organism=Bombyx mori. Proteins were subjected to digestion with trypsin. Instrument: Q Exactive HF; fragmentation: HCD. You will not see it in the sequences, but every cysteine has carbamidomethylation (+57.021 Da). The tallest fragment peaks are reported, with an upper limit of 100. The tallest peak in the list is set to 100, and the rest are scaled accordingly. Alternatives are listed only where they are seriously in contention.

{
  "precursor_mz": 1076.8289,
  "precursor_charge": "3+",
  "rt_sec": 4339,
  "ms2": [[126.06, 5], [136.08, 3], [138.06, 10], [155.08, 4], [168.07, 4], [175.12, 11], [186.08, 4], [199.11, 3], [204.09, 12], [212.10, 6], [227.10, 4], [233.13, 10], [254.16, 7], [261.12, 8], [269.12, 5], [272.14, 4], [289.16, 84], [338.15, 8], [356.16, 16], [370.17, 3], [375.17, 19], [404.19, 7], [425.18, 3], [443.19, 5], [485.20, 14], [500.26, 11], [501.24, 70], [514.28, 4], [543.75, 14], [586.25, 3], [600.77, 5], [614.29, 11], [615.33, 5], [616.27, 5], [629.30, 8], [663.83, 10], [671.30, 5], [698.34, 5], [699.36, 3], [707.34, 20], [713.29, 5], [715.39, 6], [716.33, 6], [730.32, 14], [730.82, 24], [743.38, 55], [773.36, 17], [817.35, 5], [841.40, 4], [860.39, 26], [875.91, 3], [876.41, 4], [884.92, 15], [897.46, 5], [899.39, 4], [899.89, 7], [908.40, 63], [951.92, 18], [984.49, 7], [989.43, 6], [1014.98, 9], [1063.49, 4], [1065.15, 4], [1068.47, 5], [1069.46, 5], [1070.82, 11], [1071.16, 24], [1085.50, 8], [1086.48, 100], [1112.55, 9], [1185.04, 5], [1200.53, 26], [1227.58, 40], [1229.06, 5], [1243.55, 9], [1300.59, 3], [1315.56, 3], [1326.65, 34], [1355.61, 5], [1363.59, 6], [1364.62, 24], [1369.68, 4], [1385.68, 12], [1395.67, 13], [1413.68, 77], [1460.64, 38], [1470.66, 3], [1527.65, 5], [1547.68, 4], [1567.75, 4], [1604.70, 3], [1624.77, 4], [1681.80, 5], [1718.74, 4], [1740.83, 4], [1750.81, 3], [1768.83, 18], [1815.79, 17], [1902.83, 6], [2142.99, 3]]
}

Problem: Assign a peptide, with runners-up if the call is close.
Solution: RPPYTQPGSQDVSPGGGSPYNPESGSQPN[Deamidated]NR (99%)

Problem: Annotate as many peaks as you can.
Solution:
  175.12 y1
  289.16 y2
  404.19 y3
  501.24 y4
  629.30 y5
  716.33 y6
  773.36 y7
  860.39 y8
  989.43 y9
  1086.48 y10
  543.75 y10²⁺
  1200.53 y11
  600.77 y11²⁺
  1363.59 y12
  1460.64 y13
  730.82 y13²⁺
  1547.68 y14
  1604.70 y15
  1718.74 y17
  1815.79 y18
  908.40 y18²⁺
  1902.83 y19
  951.92 y19²⁺
  1243.55 y25²⁺
  254.16 b2
  514.28 b4
  743.38 b6
  897.46 b8
  984.49 b9
  1112.55 b10
  1227.58 b11
  614.29 b11²⁺
  1326.65 b12
  663.83 b12²⁺
  1413.68 b13
  707.34 b13²⁺
  1567.75 b15
  1624.77 b16
  1681.80 b17
  841.40 b17²⁺
  1768.83 b18
  884.92 b18²⁺
  1014.98 b20²⁺
  2142.99 b21
  1185.04 b23²⁺
  1300.59 b26²⁺
  1364.62 b27²⁺
  1470.66 b29²⁺
  272.14 y2-NH3
  1068.47 y10-H2O
  1069.46 y10-NH3
  899.39 y18-H2O²⁺
  899.89 y18-NH3²⁺
  1395.67 b13-H2O
  698.34 b13-H2O²⁺
  1750.81 b18-H2O
  875.91 b18-H2O²⁺
  1063.49 b21-NH3²⁺
  1355.61 b27-H2O²⁺
  715.39 a6
  1385.68 a13
  1740.83 a18
  1070.82 precursor-H2O³⁺
  1071.16 precursor-NH3³⁺
  155.08 internal PG
  199.11 internal PE-CO
  212.10 internal NP
  227.10 internal PE
  233.13 internal PY-CO
  261.12 internal PY
  269.12 internal PGGG
  356.16 internal PGGGS
  370.17 internal QPGS
  375.17 internal PYN
  485.20 internal PGSQD
  586.25 internal PESGSQ
  136.08 Y immonium
  876.41 b18-H2O²⁺ isotope

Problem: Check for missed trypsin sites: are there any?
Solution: None present.

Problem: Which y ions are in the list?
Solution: y1, y2, y3, y4, y5, y6, y7, y8, y9, y10, y11, y12, y13, y14, y15, y17, y18, y19 and y25.

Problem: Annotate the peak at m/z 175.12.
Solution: The annotation at m/z 175.12 is y1, which stands for the last residue (R), charge 1+.